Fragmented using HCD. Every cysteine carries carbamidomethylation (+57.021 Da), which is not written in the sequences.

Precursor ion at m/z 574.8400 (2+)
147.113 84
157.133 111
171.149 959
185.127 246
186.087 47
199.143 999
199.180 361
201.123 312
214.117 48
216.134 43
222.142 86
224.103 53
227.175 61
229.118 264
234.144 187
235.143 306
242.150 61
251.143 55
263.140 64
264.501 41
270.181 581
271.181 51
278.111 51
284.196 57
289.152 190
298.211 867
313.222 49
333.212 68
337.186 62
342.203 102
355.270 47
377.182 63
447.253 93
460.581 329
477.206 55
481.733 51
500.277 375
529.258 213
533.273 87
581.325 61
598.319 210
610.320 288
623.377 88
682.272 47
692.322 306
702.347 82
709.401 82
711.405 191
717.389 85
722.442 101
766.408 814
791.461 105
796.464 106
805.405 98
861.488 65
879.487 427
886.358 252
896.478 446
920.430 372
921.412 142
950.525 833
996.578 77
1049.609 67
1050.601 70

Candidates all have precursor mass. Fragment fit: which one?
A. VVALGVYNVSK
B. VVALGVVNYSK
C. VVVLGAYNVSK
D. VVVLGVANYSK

VVALGVYNVSK, labeled A.

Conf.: 0.99
Fragment assignments: 147.113 (y1) | 234.144 (y2) | 333.212 (y3) | 447.253 (y4) | 610.320 (y5) | 709.401 (y6) | 766.408 (y7) | 879.487 (y8) | 950.525 (y9) | 1049.609 (y10) | 199.143 (b2) | 270.181 (b3) | 216.134 (y2-H2O) | 861.488 (y8-H2O) | 171.149 (a2) | 157.133 (internal-AL-CO) | 185.127 (internal-AL) | 214.117 (internal-NV) | 235.143 (internal-VY-CO) | 242.150 (internal-ALG) | 263.140 (internal-VY) | 278.111 (internal-YN) | 284.196 (internal-VAL) | 377.182 (internal-VYN)